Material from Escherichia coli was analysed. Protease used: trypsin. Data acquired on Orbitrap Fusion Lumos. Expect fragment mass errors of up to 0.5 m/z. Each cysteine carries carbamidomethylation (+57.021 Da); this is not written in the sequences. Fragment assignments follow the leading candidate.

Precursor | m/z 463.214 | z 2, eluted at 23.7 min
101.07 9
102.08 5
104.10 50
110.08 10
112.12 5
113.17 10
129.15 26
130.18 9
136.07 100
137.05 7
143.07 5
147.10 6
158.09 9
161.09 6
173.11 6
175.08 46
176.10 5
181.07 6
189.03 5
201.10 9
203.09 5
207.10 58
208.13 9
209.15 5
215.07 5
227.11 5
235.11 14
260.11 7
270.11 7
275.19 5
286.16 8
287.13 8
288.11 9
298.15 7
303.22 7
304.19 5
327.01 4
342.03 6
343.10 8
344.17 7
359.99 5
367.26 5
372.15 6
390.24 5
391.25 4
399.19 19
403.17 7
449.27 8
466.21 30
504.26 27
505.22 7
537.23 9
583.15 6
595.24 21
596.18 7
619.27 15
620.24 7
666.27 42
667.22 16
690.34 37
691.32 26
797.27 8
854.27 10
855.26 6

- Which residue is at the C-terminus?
  Arginine [R].

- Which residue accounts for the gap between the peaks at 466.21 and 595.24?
  The difference is 129.03, which corresponds to glutamate (E), residue mass 129.04.

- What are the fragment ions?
  y1 +R (175.08), y2 +Q (303.22), y3 +Y (466.21), y4 +E (595.24), y4 2+ (298.15), y5 +A (666.27), y6 +M (797.27), y6 2+ (399.19), y7 +G (854.27), b2 +AG (129.15), b3 +M (260.11), y1-NH3 (158.09), y2-NH3 (286.16), y3-NH3 (449.27), a2 (101.07), imm. M (104.10), imm. Y (136.07), y4 isotope (596.18), y5 isotope (667.22), y7 isotope (855.26)

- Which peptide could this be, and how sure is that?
  AGMAEYQR
Conf.: 99%
Also possible: none

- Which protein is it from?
  Protein YebF (yebF, Q8XCK0), residues 110 to 117.

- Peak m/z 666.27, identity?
  m/z 666.27 = y5; the last 5 residues (AEYQR), charge 1+.

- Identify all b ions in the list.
  b2 and b3.